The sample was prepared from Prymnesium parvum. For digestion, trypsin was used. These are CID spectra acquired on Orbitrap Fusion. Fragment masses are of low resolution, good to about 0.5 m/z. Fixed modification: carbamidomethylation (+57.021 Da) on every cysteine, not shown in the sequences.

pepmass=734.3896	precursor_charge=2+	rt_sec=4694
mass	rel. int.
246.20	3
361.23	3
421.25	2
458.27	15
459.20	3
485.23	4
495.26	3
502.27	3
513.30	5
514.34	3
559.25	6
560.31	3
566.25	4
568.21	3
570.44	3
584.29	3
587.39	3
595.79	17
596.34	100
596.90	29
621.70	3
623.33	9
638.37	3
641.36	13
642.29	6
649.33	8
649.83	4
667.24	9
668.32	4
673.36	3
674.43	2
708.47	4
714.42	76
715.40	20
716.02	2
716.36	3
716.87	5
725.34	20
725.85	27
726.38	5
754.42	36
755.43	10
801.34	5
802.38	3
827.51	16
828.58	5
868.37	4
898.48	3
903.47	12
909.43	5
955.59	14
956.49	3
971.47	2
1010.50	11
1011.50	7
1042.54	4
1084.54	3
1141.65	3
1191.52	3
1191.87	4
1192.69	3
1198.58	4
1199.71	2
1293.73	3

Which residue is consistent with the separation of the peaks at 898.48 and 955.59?
Gap 57.11: glycine (G), residue mass 57.02.

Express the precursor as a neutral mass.
It comes to 1466.765 Da, via (m/z − 1.00728) × 2.

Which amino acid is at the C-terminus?
It is arginine (R).

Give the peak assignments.
y4: 502.27
y6: 714.42
y7: 827.51
y8: 898.48
y9: 955.59
y10: 1084.54
y11: 1141.65
y12: 1198.58
y13^2+: 649.33
b6: 513.30
b7: 570.44
b8: 641.36
b9: 754.42
b14: 1293.73
b6-H2O: 495.26
b8-H2O: 623.33
precursor-H2O^2+: 725.34
b8 isotope: 642.29
y6 isotope: 715.40
b9 isotope: 755.43
y7 isotope: 828.58
y9 isotope: 956.49
y12 isotope: 1199.71

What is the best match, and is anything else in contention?
1. GIVGGEGAIPDEVVR, probability 99%

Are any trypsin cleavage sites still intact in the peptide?
Missed cleavages: none.

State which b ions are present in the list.
b6, b7, b8, b9 and b14.

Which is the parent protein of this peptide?
Protein kinase domain-containing protein (AB1Y20_011543, A0AB34IJG1), residues 4 to 18.

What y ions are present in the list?
y4, y6, y7, y8, y9, y10, y11, y12 and y13.